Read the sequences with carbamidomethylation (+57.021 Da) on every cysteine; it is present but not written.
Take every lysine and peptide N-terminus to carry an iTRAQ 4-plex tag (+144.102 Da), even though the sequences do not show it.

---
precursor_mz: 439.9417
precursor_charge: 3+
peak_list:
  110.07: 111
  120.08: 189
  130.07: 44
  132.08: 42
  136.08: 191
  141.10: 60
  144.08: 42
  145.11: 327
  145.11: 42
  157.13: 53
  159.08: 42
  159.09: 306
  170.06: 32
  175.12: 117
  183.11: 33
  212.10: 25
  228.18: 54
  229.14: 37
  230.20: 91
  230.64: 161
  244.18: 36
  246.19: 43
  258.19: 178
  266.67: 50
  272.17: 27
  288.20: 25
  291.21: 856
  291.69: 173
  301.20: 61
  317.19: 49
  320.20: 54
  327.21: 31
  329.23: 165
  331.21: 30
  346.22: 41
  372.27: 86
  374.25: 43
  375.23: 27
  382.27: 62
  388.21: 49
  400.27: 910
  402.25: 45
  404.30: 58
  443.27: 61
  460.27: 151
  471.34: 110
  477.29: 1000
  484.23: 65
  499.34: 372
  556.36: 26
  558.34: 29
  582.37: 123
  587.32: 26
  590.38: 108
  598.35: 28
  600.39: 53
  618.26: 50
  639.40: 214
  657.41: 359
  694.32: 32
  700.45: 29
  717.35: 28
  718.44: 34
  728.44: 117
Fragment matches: y1 +K = 291.21, y2 +W = 477.29, y3 +I = 590.38, y5 +GA = 718.44, b1 +L = 258.19, b2 +A = 329.23, b3 +A = 400.27, b4 +V = 499.34, b5 +T = 600.39, b6 +G = 657.41, b7 +A = 728.44, y2-NH3 = 460.27, y2-NH3++ = 230.64, b5-H2O = 582.37, b6-H2O = 639.40, a1 = 230.20, a3 = 372.27, a4 = 471.34, a7 = 700.45, internal TG = 159.08, imm. W = 159.09, intact tag = 145.11
ID: LAAVTGAIWK
Probability: 0.99
Modified residues: only the fixed ones; Precursor error: -2.1 ppm; Matched intensity: 71%; Bond coverage: 9 of 9; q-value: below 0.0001; From protein: Outer dynein arm-docking complex subunit 2 (Odad2, B2RY50); Position in protein: 725-734; Order taken from the database: none

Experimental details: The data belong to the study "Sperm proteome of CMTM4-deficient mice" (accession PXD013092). Taxonomy: Mus musculus. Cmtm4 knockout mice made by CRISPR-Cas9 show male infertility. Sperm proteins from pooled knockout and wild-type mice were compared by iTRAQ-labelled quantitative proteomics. Protease for the digest: trypsin. Spectrometer: Q Exactive.